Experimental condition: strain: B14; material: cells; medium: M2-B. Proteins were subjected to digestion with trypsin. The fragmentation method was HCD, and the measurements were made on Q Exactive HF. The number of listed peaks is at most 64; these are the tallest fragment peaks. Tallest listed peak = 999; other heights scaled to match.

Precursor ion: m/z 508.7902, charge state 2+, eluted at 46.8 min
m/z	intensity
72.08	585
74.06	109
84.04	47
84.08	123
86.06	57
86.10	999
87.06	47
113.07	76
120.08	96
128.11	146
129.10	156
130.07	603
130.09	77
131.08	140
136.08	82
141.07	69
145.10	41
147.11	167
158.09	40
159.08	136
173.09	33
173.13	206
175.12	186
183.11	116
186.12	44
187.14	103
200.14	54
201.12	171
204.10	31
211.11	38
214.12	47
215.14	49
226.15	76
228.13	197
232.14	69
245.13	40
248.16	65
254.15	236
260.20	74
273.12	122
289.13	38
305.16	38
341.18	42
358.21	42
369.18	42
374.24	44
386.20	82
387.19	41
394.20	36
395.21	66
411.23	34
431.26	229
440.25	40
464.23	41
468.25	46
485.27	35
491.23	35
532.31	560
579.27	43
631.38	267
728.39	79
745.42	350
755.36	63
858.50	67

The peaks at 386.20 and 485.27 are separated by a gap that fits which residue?
The gap is 99.07, which matches valine (V), residue mass 99.07.

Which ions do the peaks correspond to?
y1 +K (147.11), y2 +L (260.20), y3 +N (374.24), y4 +G (431.26), y5 +T (532.31), y6 +V (631.38), y7 +N (745.42), y8 +L (858.50), b2 +GT (159.08), b4 +LN (386.20), b5 +V (485.27), y1-H2O (129.10), y1-NH3 (130.09), y7-NH3 (728.39), b2-H2O (141.07), b3-H2O (254.15), b4-NH3 (369.18), b5-NH3 (468.25), a2 (131.08), a4 (358.21), internal VT-CO (173.13), internal VT-H2O (183.11), internal NV-CO (186.12), internal TL-CO (187.14), internal LN-CO (200.14), internal VT (201.12), internal NV (214.12), internal TL (215.14), internal LN (228.13), internal TGN (273.12), V immonium (72.08), T immonium (74.06), K-NH3 immonium (84.08), L/I immonium (86.10), N immonium (87.06)

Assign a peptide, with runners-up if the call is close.
1. GTLNVTGNLK (confidence 0.99)

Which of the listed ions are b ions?
b2, b4 and b5.

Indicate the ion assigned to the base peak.
The ion at m/z 86.10 is L/I immonium, corresponding to the immonium ion of leucine or isoleucine.